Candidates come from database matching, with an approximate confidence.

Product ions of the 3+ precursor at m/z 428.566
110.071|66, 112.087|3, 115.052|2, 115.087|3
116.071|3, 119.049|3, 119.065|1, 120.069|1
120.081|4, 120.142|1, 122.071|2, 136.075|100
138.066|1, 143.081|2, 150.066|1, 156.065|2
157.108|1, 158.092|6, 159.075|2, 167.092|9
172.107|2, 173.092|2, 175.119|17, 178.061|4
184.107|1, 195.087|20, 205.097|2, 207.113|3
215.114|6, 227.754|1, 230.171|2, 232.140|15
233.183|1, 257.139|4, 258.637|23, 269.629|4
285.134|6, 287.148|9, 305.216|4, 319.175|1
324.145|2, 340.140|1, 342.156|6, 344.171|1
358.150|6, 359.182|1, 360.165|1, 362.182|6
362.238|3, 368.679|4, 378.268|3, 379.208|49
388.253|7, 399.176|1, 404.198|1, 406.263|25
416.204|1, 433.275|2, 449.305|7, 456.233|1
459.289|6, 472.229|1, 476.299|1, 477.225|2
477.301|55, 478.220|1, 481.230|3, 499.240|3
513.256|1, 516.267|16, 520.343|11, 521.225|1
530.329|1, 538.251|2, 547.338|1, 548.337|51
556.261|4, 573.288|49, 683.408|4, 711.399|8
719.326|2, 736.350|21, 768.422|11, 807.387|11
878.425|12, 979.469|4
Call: (tmtpro)-TAAYGHFGR [0.99]
Modifications: a TMTpro tag on the N-terminus
Chemical formula: C52[13C]7H87N15[15N]2O15
Share of listed intensity explained: 89%
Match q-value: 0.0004
Protein match: S-adenosylmethionine synthase isoform type-2 (MAT2A, P31153)
Protein positions: 374-382
Order not fixed by the main ion series: none
Labelled peaks: 110.071 (imm. H); 112.087 (imm. R-NH3); 115.087 (int(AA-CO)); 120.081 (imm. F); 136.075 (imm. Y); 143.081 (int(AA)); 157.108 (y_1-H2O); 158.092 (y_1-NH3); 167.092 (int(GH-CO)); 175.119 (y_1); 195.087 (int(GH)); 205.097 (int(FG)); 215.114 (y_2-NH3); 232.140 (y_2); 257.139 (int(HF-CO)); 258.637 (y_4 2+); 285.134 (int(HF)); 287.148 (y_5 2+); 305.216 (intact tag); 342.156 (int(GHF)); 358.150 (int(YGH)); 360.165 (y_6-NH3 2+); 362.182 (y_3-NH3); 368.679 (y_6 2+); 378.268 (a_1); 379.208 (y_3); 399.176 (int(GHFG)); 404.198 (y_7 2+); 406.263 (b_1); 449.305 (a_2); 459.289 (b_2-H2O); 477.301 (b_2); 499.240 (y_4-NH3); 516.267 (y_4); 520.343 (a_3); 530.329 (b_3-H2O); 548.337 (b_3); 556.261 (y_5-NH3); 573.288 (y_5); 683.408 (a_4); 711.399 (b_4); 719.326 (y_6-NH3); 736.350 (y_6); 768.422 (b_5); 807.387 (y_7); 878.425 (y_8)

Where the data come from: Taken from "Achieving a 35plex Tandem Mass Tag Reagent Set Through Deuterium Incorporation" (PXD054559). The origin of the sample is Homo sapiens. The proteins had been digested by trypsin. The peptide ions were fragmented by HCD.